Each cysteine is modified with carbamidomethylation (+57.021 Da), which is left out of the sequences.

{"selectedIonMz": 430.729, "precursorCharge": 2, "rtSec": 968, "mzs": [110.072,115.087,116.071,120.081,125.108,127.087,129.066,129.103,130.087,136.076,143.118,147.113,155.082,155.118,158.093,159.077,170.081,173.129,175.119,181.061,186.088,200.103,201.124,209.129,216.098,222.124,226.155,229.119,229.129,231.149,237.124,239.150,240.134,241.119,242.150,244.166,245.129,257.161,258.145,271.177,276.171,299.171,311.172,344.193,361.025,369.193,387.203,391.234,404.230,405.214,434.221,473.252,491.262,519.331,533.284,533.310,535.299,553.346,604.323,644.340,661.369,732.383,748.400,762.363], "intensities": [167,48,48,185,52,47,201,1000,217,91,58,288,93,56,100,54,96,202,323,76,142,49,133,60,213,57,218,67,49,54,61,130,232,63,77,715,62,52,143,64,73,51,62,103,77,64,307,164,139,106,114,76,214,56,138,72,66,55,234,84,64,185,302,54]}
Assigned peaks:
175.119: y1
434.221: y3
533.284: y4
604.323: y5
732.383: y7
129.066: b2
186.088: b3
158.093: a3
Call: GAGAAVQMR, 0.90
Formula: C34H61N13O11S | Monoisotopic mass: 859.4334 Da | Explained intensity: 16% | Bond coverage: 6 of 8 | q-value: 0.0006 | Species: Mus musculus | Residues the ladder does not order: G1-A2, Q7-M8

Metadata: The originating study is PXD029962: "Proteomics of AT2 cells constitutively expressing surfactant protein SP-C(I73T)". The sample comes from Mus musculus. Sample conditions: strain: C57BL/6J; material: isolated lung alveolar type 2 cells; genotype: wild type (WT/CreERT). Digestion protease: trypsin. Spectra were recorded on Q Exactive HF using HCD fragmentation.